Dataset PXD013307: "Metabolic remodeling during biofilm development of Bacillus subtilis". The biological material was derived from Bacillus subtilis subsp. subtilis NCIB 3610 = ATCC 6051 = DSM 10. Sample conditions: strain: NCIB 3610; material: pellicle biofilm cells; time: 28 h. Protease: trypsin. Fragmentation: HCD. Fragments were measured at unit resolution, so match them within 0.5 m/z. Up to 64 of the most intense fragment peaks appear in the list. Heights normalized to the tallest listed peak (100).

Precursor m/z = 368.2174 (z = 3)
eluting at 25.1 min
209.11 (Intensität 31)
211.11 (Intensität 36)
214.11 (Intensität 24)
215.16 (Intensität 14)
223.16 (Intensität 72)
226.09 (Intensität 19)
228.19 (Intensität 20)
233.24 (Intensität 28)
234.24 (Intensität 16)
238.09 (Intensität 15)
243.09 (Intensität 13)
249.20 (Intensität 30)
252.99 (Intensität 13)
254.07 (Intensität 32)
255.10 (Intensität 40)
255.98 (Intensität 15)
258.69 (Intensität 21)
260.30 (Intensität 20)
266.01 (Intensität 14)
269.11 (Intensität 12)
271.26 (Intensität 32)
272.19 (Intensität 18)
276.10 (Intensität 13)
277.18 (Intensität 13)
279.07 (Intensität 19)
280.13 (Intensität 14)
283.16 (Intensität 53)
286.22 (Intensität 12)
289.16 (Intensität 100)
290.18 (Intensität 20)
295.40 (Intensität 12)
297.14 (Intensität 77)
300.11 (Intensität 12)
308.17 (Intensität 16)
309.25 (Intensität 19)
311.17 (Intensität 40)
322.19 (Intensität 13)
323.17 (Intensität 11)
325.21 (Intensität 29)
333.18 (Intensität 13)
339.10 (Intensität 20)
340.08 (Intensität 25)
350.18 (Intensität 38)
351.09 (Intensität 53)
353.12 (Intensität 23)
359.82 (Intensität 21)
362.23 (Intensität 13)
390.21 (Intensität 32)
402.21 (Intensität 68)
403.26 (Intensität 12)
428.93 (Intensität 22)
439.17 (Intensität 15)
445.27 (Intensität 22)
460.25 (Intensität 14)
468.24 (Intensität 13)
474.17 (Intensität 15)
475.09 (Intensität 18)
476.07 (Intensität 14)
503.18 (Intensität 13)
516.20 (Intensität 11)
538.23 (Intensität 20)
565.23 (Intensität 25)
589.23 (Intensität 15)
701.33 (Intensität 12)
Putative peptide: GKPVGVYIGGR (99%)
Modified residues: none
Elemental formula: C50H83N15O13
Calculated mass: 1101.6295 Da
Error: +0.8 ppm
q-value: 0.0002
Organism: Bacillus subtilis
Annotation: 289.16 y_3, 402.21 y_4, 283.16 b_3 or y_5²⁺, 351.09 b_7²⁺, 255.10 a_3, 565.23 y_5, 538.23 b_6, 439.17 b_5, 403.26 y_4 M+1, 701.33 b_7